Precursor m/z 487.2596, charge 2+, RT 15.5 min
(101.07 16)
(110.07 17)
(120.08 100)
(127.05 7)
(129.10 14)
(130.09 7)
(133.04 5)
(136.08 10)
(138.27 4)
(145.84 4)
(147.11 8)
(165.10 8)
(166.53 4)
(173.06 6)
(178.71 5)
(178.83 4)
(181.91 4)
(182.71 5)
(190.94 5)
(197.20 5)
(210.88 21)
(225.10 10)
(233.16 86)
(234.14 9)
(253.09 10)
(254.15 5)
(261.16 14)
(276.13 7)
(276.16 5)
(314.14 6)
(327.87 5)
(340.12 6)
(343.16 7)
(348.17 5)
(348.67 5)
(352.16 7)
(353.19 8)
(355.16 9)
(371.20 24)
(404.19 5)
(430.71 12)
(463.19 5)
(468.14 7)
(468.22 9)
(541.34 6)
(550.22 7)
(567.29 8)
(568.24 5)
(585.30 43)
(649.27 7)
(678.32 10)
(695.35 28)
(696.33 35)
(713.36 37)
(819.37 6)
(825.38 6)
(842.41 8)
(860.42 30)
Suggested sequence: LFQVDHSK, confident, 99%
Modified residues: none
Formula: C44H68N12O13
Precursor error: +1.8 ppm
Matched intensity: 74%
Backbone bonds with an ion: 6 of 7
From protein: Mammalian ependymin-related protein 1-like (LOC116299581, A0A6P8I695)
Residues: 32-39
Neutral mass: 972.505 Da
Order not shown by the fragments: V4-D5
Marked peaks: 147.11 y1, 234.14 y2, 371.20 y3, 585.30 y5, 713.36 y6, 860.42 y7, 430.71 y7^2, 261.16 b2, 129.10 y1-H2O, 130.09 y1-NH3, 353.19 y3-H2O, 468.22 y4-H2O, 567.29 y5-H2O, 695.35 y6-H2O, 696.33 y6-NH3, 348.17 y6-H2O^2, 348.67 y6-NH3^2, 842.41 y7-H2O, 233.16 a2, 225.10 int(HS), 253.09 int(DH), 276.13 int(FQ), 340.12 int(DHS), 352.16 int(VDH), 101.07 imm Q, 110.07 imm H, 120.08 imm F

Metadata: The material is from Actinia fragacea. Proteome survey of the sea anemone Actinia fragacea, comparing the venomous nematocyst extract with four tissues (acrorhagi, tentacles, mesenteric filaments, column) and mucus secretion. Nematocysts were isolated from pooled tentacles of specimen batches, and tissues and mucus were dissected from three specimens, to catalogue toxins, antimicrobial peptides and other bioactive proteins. Digestion: trypsin. Which instrument? Q Exactive HF.